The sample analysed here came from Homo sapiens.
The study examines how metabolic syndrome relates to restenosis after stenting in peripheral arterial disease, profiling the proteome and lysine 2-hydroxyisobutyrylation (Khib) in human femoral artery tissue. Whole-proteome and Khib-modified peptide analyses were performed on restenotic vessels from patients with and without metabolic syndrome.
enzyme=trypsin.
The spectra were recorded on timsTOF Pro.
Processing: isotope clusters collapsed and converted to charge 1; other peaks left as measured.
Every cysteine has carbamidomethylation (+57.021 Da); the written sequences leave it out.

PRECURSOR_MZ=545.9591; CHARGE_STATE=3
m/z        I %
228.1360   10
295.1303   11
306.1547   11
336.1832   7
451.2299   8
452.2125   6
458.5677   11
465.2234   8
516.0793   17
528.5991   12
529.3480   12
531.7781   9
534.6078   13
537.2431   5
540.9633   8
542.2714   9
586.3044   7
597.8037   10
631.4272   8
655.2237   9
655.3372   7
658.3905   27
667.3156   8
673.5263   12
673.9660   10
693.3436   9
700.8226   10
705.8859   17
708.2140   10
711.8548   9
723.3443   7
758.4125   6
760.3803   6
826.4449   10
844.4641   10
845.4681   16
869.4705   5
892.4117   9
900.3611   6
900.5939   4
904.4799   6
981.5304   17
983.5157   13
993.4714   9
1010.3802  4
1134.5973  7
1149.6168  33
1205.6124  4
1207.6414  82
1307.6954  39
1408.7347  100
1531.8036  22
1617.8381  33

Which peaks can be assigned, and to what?
529.3480 y4 | 658.3905 y5 +E | 844.4641 y6 +W | 981.5304 y7 +H | 1149.6168 y9 +PA | 1307.6954 y11 +TG | 1408.7347 y12 +T | 228.1360 b2 +NL | 655.3372 b7 | 826.4449 y6-H2O | 306.1547 internal PAH

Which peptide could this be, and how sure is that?
NLTTGPAHWELLQR, probability 99%

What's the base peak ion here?
m/z 1408.7347 is assigned as y12, that is, the last 12 residues (TTGPAHWELLQR), charge 1+.

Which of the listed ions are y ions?
y4, y5, y6, y7, y9, y11 and y12.